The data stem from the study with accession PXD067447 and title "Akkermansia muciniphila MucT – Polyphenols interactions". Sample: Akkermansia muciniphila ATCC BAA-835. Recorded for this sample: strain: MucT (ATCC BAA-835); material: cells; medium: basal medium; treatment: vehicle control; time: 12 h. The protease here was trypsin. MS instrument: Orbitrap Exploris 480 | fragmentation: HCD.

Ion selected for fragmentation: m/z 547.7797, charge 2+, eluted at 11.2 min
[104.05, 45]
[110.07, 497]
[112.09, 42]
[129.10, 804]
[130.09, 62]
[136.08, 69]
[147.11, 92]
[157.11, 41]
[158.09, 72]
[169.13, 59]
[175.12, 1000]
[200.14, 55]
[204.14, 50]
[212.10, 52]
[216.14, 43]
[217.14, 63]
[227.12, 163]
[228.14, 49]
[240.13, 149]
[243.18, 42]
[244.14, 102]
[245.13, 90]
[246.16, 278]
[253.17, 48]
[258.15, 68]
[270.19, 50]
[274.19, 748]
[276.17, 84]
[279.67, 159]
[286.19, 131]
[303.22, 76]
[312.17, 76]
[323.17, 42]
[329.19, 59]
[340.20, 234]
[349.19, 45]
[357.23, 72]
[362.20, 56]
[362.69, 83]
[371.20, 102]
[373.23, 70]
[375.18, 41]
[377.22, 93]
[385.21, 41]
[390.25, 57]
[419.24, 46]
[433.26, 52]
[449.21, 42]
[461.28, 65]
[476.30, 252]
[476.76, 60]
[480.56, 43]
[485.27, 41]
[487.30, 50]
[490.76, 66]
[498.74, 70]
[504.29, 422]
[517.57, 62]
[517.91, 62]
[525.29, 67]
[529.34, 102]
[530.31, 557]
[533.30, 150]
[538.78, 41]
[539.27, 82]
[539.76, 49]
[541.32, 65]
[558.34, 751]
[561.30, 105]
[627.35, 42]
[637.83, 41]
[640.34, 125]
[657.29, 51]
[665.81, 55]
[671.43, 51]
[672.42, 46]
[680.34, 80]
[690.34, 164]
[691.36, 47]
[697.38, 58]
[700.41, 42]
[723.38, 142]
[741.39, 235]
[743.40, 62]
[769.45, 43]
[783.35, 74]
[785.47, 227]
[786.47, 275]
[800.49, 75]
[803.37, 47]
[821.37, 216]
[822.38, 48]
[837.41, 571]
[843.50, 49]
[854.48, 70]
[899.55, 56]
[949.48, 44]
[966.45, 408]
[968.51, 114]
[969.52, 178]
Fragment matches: {"y_1 +R": 175.12, "y_2 +V": 274.19, "y_5 +TAD": 561.30, "y_6 +E": 690.34, "y_7 +F": 837.41, "y_8 +E": 966.45, "b_2 +KE": 258.15, "b_7": 821.37, "y_1-18": 157.11, "y_1-17": 158.09, "b_2-18": 240.13, "a_3": 377.22, "immonium R-17": 112.09}
Putative peptide: KEFETADVR (0.99)
Elemental formula: C47H75N13O17
Calculated mass: 1093.5404 Da
Error: +4.1 ppm
Organism: Akkermansia muciniphila
Precursor neutral mass: 1093.545 Da